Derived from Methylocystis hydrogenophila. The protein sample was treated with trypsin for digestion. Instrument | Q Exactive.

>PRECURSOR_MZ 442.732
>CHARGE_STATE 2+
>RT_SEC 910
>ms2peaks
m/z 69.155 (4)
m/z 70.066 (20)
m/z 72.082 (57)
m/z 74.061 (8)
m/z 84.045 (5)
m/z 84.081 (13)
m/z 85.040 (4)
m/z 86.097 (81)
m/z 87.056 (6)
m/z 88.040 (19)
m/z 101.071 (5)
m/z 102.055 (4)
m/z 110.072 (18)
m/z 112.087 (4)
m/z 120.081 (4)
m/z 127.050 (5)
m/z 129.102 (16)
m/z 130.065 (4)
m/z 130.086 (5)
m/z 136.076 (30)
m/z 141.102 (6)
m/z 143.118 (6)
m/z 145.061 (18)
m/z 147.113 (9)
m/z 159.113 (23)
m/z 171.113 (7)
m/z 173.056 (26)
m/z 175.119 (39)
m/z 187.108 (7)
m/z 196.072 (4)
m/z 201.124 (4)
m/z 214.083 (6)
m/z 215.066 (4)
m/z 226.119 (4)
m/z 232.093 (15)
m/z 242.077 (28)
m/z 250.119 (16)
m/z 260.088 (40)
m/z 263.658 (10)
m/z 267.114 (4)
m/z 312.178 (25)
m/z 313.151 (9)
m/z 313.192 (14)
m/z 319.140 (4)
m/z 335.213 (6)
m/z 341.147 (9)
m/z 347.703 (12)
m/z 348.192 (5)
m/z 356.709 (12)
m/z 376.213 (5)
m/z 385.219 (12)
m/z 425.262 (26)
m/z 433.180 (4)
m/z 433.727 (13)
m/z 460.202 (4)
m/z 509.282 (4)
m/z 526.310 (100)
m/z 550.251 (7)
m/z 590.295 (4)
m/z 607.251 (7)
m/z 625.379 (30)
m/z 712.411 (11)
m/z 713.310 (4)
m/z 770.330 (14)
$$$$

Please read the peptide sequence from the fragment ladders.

At charge 2+, a precursor m/z of 442.732 gives a neutral mass of 883.449 Da.

We read the y series from the C-terminus, starting from water plus a proton (19.018):
y1 175.119: +156.101 = R
y2 312.178: +137.059 = H
y3 425.262: +113.084 = L/I
y4 526.310: +101.048 = T
y5 625.379: +99.069 = V
y6 712.411: +87.032 = S
Remainder from the last y ion to MH+: 172.05 = a gap, perhaps D + G

b-ion ladder, read starting at the N-terminus, from a single proton (1.007):
b2 173.056: +172.049 = a gap, perhaps D + G
b3 260.088: +87.032 = S
b5 460.202: +200.114 = a gap, perhaps L/I + S, or T + V
Interval from the last b ion to the full peptide (MH+ less H2O): 406.24 = a gap that this step does not resolve

That gives [172.049 Da]SVTLHR; these steps do not settle the rest. Each L may be isoleucine.

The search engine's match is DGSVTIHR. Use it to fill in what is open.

172.049 = DG (calculated 172.048)
Total: 883.451 Da calculated, 883.449 Da from the precursor.

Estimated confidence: firm
Peak assignments: immonium V 72.082 | immonium T 74.061 | immonium L/I 86.097 | a1 88.040 | immonium H 110.072 | immonium R-NH3 112.087 | a2 145.061 | internal SV-CO 159.113 | b2 173.056 | y1 175.119 | internal SV 187.108 | internal VT 201.124 | a3 232.093 | b3-H2O 242.077 | b3 260.088 | y4²⁺ 263.658 | y2 312.178 | y5²⁺ 313.192 | b4-H2O 341.147 | y6-H2O²⁺ 347.703 | y6-NH3²⁺ 348.192 | y6²⁺ 356.709 | y7-H2O²⁺ 376.213 | y7²⁺ 385.219 | y3 425.262 | parent-H2O²⁺ 433.727 | b5 460.202 | y4-NH3 509.282 | y4 526.310 | y5 625.379 | y6 712.411